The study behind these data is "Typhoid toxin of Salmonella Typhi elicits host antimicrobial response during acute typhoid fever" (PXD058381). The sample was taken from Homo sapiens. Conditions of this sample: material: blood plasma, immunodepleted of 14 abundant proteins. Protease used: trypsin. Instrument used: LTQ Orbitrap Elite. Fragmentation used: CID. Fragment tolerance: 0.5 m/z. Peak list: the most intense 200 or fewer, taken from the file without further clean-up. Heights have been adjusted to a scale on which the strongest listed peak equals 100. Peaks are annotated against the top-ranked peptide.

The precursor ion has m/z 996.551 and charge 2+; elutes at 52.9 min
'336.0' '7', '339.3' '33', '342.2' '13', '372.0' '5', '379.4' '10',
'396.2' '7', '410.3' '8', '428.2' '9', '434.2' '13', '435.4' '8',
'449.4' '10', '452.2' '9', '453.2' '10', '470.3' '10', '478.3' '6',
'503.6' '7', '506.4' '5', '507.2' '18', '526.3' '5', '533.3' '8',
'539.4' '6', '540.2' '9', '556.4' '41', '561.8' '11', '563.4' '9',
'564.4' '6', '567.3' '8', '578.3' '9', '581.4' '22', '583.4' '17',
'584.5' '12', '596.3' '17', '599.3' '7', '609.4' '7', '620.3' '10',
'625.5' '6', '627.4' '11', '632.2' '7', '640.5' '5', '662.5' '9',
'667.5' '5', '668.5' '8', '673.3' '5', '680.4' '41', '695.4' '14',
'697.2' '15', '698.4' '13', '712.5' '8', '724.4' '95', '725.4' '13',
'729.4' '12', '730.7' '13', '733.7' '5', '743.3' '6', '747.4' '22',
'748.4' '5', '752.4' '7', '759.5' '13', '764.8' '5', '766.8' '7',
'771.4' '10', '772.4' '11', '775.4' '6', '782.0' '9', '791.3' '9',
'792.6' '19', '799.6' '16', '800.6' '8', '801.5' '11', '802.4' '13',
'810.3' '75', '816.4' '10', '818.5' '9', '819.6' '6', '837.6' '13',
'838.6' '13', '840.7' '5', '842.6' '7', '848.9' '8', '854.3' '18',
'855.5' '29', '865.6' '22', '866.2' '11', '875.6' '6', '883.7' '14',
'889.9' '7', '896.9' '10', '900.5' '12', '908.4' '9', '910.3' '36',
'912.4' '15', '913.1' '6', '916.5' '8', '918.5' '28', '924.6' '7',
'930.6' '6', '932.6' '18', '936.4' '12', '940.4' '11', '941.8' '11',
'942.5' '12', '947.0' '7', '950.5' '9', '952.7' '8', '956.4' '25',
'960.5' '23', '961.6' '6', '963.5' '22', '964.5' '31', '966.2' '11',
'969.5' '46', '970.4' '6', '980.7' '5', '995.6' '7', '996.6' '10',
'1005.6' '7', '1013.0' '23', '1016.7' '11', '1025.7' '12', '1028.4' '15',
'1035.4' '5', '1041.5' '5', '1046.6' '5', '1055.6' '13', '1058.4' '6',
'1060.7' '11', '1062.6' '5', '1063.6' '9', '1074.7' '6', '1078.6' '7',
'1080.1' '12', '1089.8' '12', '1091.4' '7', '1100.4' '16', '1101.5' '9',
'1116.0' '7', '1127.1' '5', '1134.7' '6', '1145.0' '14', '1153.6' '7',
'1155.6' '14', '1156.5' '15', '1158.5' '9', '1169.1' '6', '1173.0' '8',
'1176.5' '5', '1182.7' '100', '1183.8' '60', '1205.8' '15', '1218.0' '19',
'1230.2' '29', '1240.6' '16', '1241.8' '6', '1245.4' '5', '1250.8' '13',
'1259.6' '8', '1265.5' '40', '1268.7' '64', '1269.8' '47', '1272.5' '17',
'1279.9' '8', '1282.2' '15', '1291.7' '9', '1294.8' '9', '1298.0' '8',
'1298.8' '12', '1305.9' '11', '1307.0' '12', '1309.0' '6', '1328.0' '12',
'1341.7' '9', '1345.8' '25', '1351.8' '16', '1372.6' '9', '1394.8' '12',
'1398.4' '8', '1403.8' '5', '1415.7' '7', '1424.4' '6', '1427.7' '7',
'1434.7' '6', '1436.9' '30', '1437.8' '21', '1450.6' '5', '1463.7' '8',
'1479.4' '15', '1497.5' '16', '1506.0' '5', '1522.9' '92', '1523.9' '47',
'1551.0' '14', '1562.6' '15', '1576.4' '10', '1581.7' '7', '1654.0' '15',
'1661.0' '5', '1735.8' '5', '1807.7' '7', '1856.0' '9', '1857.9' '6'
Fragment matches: 556.4 [y5] | 627.4 [y6] | 724.4 [y7] | 837.6 [y8] | 1182.7 [y11] | 1522.9 [y14] | 947.0 [y18^2] | 342.2 [b4] | 470.3 [b5] | 567.3 [b6] | 695.4 [b7] | 810.3 [b8] | 1155.6 [b11] | 1268.7 [b12] | 1436.9 [b14] | 609.4 [y6-18] | 452.2 [b5-18] | 453.2 [b5-17] | 667.5 [a7] | 725.4 [y7 13C] | 1183.8 [y11 13C] | 1269.8 [b12 13C] | 1437.8 [b14 13C] | 1523.9 [y14 13C]
Assignment: [+27.9949]-ANAGKPKDPTFIPAPIQAK [0.65]; or none of these [0.35]
Measured neutral mass: 1991.087 Da